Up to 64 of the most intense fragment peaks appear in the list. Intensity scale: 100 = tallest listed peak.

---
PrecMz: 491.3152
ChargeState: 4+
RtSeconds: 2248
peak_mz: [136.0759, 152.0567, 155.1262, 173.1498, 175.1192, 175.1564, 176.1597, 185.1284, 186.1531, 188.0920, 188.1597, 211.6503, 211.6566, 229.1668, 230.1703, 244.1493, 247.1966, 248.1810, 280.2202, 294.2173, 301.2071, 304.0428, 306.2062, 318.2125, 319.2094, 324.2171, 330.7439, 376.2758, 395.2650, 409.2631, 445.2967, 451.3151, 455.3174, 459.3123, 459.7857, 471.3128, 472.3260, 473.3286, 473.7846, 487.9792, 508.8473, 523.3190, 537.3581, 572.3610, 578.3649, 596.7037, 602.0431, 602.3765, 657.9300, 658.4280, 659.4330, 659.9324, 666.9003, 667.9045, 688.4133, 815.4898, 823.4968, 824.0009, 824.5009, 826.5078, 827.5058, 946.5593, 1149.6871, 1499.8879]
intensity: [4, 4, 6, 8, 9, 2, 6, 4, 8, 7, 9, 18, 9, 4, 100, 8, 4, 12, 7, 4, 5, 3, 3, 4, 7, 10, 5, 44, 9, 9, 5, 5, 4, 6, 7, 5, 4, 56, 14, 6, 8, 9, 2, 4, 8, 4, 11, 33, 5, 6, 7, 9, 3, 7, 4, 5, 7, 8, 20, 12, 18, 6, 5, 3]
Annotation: 376.28 is y(1), 473.33 is y(2), 459.31 is y(4)++, 508.85 is y(5)++, 688.41 is y(8)++, 294.22 is b(1)++, 409.26 is b(3)++, 946.56 is b(4), 473.78 is b(4)++, 523.32 is b(5)++, 455.32 is y(2)-H2O, 230.17 is tag ion
Plausible peptides:
* (tmt)-K(tmt)TEEVSK(tmt)PK(tmt) [almost certain, 99%]
Modifications: a TMT 6/10/11-plex tag on the N-terminus, a TMT 6/10/11-plex tag on K1, a TMT 6/10/11-plex tag on K7 and a TMT 6/10/11-plex tag on K9
Error: -0.8 ppm
Protein match: Calpastatin (Cast, P51125)
Order not fixed by the main ion series: T2-E3, S6-K7

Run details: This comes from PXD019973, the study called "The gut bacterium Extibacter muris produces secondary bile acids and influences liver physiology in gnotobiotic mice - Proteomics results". organism=Mus musculus. Recorded for this sample: material: liver. Digest: trypsin. Instrument of acquisition: Q Exactive HF.